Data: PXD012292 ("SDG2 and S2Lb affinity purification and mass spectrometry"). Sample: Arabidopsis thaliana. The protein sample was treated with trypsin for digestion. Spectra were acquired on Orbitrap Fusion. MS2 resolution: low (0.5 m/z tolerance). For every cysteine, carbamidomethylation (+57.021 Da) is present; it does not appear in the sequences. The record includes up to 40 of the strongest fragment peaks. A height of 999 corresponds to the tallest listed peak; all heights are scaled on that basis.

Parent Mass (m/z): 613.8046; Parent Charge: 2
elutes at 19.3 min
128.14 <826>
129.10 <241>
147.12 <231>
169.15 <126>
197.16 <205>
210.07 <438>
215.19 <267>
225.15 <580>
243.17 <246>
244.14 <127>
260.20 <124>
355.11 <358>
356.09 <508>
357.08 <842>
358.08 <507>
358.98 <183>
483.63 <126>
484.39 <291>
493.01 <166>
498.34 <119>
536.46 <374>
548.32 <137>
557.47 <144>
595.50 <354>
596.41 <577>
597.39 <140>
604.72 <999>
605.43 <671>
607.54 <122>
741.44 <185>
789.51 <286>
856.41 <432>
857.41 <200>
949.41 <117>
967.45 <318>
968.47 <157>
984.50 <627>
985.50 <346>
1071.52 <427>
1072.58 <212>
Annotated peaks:
147.12,y1+
260.20,y2+
498.34,y4+
741.44,y6+
856.41,y7+
984.50,y8+
493.01,y8++
1071.52,y9+
536.46,y9++
243.17,b2+
967.45,b8+
225.15,b2-H2O+
949.41,b8-H2O+
128.14,a1+
215.19,a2+
604.72,prec-H2O++
857.41,y7+ iso1
968.47,b8+ iso1
985.50,y8+ iso1
1072.58,y9+ iso1
First choice: (+42.01)-LSQDENHTIK
ID confidence: leaning
Other possibilities: none
Measured neutral mass: 1225.595 Da